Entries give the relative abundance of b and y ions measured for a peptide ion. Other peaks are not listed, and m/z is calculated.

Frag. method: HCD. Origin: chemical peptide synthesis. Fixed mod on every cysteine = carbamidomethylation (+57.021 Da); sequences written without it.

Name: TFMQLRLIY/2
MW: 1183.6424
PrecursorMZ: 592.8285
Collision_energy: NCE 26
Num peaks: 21
182.081 286 y1
249.123 511 b2
295.165 97 y2
380.164 61 b3
389.207 146 b6++
403.250 11 y6++
408.249 11 y3
445.749 310 b7++
468.770 156 y7++
502.292 133 b8++
508.222 45 b4
542.305 26 y8++
564.350 147 y4
621.307 29 b5
677.434 266 y5
777.408 153 b6
805.493 400 y6
890.492 578 b7
936.534 999 y7
1003.576 349 b8
1083.602 40 y8

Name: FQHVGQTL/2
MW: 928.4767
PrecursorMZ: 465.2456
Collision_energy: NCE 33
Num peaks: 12
132.102 694 y1
233.150 599 y2
276.134 133 b2
349.174 72 b6++
399.698 35 b7++
413.193 999 b3
512.262 386 b4
517.298 10 y5
569.283 256 b5
654.357 49 y6
697.342 403 b6
798.389 105 b7

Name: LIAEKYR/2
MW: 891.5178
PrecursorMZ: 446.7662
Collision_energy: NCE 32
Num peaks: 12
175.119 52 y1
227.175 112 b2
298.164 12 y4++
298.213 13 b3
333.682 135 y5++
338.182 33 y2
390.224 118 y6++
427.255 5 b4
466.277 130 y3
595.320 134 y4
666.357 999 y5
779.441 119 y6

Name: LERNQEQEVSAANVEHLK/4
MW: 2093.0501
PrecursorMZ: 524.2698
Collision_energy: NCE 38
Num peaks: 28
147.113 762 y1
243.134 350 b2
260.197 449 y2
313.187 88 y5++
321.172 260 b5++
385.693 304 b6++
397.256 979 y3
399.235 224 b3
405.727 215 y7++
449.723 278 b7++
484.762 276 y9++
513.278 517 b4
514.244 345 b8++
526.298 999 y4
563.778 72 b9++
607.294 225 b10++
625.367 713 y5
641.337 894 b5
678.331 74 b12++
735.353 156 b13++
739.410 997 y6
770.379 991 b6
810.447 977 y7
881.484 391 y8
898.438 381 b7
968.516 857 y9
1027.480 359 b8
1067.584 195 y10